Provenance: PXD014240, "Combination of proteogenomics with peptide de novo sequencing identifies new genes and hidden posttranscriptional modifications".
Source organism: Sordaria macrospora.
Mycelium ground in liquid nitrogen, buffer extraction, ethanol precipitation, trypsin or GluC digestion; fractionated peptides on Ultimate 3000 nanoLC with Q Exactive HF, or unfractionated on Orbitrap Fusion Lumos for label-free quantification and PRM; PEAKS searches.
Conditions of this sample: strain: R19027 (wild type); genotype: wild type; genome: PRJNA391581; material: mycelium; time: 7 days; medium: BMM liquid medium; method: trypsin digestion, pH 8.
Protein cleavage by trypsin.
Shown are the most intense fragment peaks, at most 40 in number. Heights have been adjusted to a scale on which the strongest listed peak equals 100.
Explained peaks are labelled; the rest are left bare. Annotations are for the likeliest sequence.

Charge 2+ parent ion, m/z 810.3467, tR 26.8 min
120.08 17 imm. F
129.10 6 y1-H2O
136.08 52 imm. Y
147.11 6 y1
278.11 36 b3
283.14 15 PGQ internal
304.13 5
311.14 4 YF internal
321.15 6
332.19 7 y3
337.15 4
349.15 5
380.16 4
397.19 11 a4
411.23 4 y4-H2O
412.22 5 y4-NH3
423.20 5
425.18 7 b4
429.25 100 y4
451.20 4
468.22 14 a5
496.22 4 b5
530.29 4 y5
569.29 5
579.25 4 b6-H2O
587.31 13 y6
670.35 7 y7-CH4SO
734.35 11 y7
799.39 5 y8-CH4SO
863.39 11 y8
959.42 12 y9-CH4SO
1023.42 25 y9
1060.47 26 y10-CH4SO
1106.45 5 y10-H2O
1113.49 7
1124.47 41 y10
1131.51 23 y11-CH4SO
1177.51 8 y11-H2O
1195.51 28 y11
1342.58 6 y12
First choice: GGYFATC(+57.02)EM(+15.99)GTPGQK (near certain)
Elemental formula: C68H102N18O24S2; Calculated monoisotopic mass: 1618.6756 Da; Precursor error: +2.0 ppm; Share of listed intensity explained: 92%; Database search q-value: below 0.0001; Species: Sordaria macrospora; Residues the ladder does not order: G1-Y3, G13-Q14